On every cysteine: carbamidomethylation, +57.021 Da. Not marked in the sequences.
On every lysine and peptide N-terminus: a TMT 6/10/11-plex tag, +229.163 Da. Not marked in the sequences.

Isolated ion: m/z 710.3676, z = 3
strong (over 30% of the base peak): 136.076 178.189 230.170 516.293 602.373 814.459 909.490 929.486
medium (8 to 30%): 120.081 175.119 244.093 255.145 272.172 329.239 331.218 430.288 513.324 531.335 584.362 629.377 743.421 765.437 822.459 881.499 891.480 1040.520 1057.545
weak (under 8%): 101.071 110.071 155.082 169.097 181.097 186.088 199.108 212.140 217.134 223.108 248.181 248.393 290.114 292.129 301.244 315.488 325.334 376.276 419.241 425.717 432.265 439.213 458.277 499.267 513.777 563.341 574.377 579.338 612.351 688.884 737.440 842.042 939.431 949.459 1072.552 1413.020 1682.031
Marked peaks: 136.076 [imm. Y] | 516.293 [y4] | 602.373 [b4] | 230.170 [whole tag] | 929.486 [y8] | 909.490 [b7] | 814.459 [y7] | 822.459 [b6] | 255.145 [y2-NH3] | 891.480 [b7-H2O] | 765.437 [b5] | 175.119 [y1] | 531.335 [b3] | 272.172 [y2] | 743.421 [y6] | 329.239 [b1] | 881.499 [a7] | 430.288 [b2] | 120.081 [imm. F] | 1057.545 [y9] | 1040.520 [y9-NH3] | 584.362 [b4-H2O] | 629.377 [y5] | 244.093 [QD internal] | 513.324 [b3-H2O] | 292.129 [YQ internal] | 419.241 [y3] | 574.377 [a4] | 301.244 [a1] | 612.351 [y5-NH3] | 737.440 [a5] | 499.267 [y4-NH3] | 101.071 [imm. Q] | 186.088 [AN internal] | 1072.552 [b8]
Match: VTTAYGSYQDANIPFPR
Est. probability: 0.99
Other candidates: none
Molecular formula: C94[13C]4H146N23[15N]O29
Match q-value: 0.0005
Protein: GATOR2 complex protein WDR59 (WDR59, Q6PJI9)
Species: Homo sapiens
Observed mass: 2128.081 Da
Stretches of unproven order: none

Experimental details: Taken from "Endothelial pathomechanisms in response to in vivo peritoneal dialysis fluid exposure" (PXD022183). The sample comes from Homo sapiens. Proteolysis was carried out with trypsin. The fragmentation method was HCD, and the measurements were made on Q Exactive.